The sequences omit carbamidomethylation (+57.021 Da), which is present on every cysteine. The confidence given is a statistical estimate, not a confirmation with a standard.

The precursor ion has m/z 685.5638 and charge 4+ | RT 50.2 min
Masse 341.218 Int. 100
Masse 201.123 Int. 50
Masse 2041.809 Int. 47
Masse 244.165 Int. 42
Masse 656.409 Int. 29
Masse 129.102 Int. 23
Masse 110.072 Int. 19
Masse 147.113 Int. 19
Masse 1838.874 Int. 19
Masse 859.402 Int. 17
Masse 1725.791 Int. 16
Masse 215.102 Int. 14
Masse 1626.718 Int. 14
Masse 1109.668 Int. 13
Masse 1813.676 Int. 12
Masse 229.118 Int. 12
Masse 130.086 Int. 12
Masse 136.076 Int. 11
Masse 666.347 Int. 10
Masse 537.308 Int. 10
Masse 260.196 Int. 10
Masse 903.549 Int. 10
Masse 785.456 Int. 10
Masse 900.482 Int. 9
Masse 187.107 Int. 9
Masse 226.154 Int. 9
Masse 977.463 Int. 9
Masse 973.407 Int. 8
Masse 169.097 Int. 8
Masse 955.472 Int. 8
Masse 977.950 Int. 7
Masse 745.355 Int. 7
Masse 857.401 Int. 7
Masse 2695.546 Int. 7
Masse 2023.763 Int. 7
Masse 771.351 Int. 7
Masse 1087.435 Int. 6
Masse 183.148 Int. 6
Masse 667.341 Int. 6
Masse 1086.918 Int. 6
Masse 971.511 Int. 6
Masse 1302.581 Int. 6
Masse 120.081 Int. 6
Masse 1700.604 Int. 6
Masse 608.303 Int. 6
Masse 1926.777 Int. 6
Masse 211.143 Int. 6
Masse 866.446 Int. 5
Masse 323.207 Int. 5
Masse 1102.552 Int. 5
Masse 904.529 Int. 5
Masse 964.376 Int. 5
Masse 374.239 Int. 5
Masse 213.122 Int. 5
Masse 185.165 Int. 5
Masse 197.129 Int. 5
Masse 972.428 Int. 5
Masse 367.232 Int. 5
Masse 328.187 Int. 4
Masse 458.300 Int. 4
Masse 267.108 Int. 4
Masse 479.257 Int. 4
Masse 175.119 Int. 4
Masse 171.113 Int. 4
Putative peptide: DILHEHNVDDNEDHDENMIIPPK 99%
Mods: none | Molecular formula: C115H175N33O43S | Intensity explained: 56% | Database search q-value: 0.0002 | Order not fixed by the main ion series: D1-I2, L3-H4, V8-N11, E12-N17
Fragment annotation:
mz,ion
110.07,immonium H
129.10,y1-18
130.09,y1-17
147.11,y1
171.11,y3^2
183.15,int. IP-28
187.11,int. VD-28
201.12,a2
211.14,int. IP
215.10,int. VD
226.15,y2-18
229.12,b2
244.17,y2
267.11,int. HE
323.21,y3-18
341.22,y3
479.26,b4
608.30,b5
745.36,b6
859.40,b7
1086.92,b18^2
1302.58,b11
2041.81,b17

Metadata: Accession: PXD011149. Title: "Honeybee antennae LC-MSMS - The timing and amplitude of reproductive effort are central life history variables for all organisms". Species: Apis mellifera. Digested with trypsin. Data acquired on Q Exactive.